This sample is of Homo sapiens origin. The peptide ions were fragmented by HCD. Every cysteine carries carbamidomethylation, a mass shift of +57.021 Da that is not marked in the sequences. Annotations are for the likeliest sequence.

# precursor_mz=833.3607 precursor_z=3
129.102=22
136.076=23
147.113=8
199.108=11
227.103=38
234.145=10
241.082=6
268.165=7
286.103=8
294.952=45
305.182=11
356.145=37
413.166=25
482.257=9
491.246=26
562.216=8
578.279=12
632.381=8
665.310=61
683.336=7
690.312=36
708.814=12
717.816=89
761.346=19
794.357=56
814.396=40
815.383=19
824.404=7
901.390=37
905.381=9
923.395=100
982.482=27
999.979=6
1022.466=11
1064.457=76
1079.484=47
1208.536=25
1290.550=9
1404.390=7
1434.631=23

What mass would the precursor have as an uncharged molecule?
It comes to 2497.060 Da, via (m/z − 1.00728) × 3.

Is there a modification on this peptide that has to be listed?
Negative.

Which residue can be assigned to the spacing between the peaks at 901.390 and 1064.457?
Peak-to-peak difference 163.067; matches tyrosine (Y), residue mass 163.063.

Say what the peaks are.
y9 923.40 | y14^2 717.82 | b10 1064.46 | y7 665.31 | y8 794.36 | y11 1079.48 | internal PE 227.10 | b9 901.39 | internal PEE 356.15 | y5 491.25 | internal PEEG 413.17 | y12 1208.54 | y14 1434.63 | immonium Y 136.08 | y1-H2O 129.10 | y6 578.28 | y14-H2O^2 708.81 | internal PE-CO 199.11 | y10 1022.47 | y3 305.18 | y2 234.15 | b12 1290.55 | y9-H2O 905.38 | b3-H2O 286.10 | y1 147.11

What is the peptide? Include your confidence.
- SSEAKGPEDYPEEGVEESSGEASK [confident, 99%]

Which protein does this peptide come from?
DNA excision repair protein ERCC-6-like (ERCC6L, Q2NKX8), residues 1117 to 1140.

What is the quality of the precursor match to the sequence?
m/z calculated: 833.3611. Resulting error: -0.5 ppm.

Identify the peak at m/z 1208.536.
The annotation at m/z 1208.536 is y12, which stands for the last 12 residues (EGVEESSGEASK), charge 1+.

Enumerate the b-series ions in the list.
b9, b10 and b12.